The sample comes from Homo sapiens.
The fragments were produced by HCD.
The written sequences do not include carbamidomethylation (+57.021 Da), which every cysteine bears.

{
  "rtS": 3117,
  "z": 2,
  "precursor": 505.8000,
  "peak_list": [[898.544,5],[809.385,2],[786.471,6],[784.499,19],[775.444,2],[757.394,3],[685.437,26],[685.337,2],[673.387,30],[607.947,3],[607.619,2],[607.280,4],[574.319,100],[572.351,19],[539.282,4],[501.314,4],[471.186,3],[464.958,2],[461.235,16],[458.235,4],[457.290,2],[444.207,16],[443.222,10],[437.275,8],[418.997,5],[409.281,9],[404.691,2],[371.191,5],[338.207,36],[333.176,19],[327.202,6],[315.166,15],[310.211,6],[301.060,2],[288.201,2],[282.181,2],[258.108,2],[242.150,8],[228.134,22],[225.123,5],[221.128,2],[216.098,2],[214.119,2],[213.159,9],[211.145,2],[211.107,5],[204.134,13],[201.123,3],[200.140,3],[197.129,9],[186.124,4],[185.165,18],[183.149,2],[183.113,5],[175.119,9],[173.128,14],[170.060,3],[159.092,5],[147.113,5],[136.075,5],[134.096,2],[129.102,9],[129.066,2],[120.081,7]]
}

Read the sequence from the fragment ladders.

Given a precursor m/z of 505.8000 and a charge of 2+, the neutral mass equals 1009.585 Da.

For the y series, read from the C-terminus and start from water plus a proton (19.018):
y1 147.113: +128.095 = K
y2 204.134: +57.021 = G
y3 333.176: +129.042 = E
y4 461.235: +128.059 = Q
y5 574.319: +113.084 = L/I
y6 673.387: +99.068 = V
y7 786.471: +113.084 = L/I
Going from the last y ion to the whole peptide (MH+): 224.12 = a gap, not read here

For the b series, read from the N-terminus and start from a proton (1.007):
b? 225.123: +224.116 = a gap, not read here
b? 338.207: +113.084 = L/I
b? 437.275: +99.068 = V

Partial sequence: <gap 224.116>LVLQEGK. L is written for L/I.

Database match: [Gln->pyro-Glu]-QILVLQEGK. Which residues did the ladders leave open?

- [Gln->pyro-Glu]-QI: calculated 224.116, observed 224.116
Total: 1009.581 Da calculated, 1009.585 Da from the precursor.

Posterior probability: 90%
Matched peaks: y1 at 147.113 | y2 at 204.134 | y3 at 333.176 | y4 at 461.235 | y5 at 574.319 | y6 at 673.387 | y7 at 786.471 | b2 at 225.123 | b3 at 338.207 | b4 at 437.275 | y1-H2O at 129.102 | y2-H2O at 186.124 | y3-H2O at 315.166 | y4-H2O at 443.222 | y4-NH3 at 444.207 | a2 at 197.129 | a3 at 310.211 | a4 at 409.281 | int LV-CO at 185.165 | int LV at 213.159 | int LQ at 242.150 | int QE at 258.108 | int LQE at 371.191